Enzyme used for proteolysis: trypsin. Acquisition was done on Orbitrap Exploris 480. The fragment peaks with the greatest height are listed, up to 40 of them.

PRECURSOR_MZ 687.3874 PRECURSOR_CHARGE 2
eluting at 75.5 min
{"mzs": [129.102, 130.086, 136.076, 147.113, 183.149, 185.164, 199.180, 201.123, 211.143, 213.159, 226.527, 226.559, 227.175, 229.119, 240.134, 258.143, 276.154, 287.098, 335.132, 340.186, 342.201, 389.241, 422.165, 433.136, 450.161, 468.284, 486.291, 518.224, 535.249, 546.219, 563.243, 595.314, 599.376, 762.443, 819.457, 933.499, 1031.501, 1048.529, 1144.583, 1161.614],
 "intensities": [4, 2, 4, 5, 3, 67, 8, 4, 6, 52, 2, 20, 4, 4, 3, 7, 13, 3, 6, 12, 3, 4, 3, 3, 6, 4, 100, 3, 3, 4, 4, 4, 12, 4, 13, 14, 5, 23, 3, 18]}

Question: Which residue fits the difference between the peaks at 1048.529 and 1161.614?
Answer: Here the gap is 113.085, a match for leucine or isoleucine (L/I) with its residue mass of 113.084.

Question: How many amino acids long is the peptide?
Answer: Length: 12 residues.

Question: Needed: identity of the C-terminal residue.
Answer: Lysine [K].

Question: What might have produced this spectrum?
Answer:
- VLLDNGYIPLEK 99%

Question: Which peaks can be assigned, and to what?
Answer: y4 (486.291), a2 (185.164), b2 (213.159), y9 (1048.529), y10 (1161.614), y8 (933.499), y2 (276.154), y7 (819.457), y5 (599.376), internal-PLE (340.186), internal-LL-CO (199.180), y2-H2O (258.143), internal-IP (211.143), internal-NGY (335.132), internal-DNGY (450.161), y1 (147.113), y9-NH3 (1031.501), internal-LL (227.175), y4-H2O (468.284), internal-LD (229.119), internal-LD-CO (201.123), y6 (762.443), Imm-Y (136.076), y1-H2O (129.102), b6-NH3 (595.314), y3 (389.241), internal-LLD (342.201), internal-IP-CO (183.149), internal-DNG (287.098), y10-NH3 (1144.583), y1-NH3 (130.086)

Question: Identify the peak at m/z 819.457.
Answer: mz=819.457; ion=y7; description=the last 7 residues (GYIPLEK), charge 1+

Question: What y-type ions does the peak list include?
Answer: y1, y2, y3, y4, y5, y6, y7, y8, y9 and y10.

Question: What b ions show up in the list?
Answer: b2.

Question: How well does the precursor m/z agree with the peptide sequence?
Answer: Theory gives m/z 687.3874; the error is then 0.0 ppm.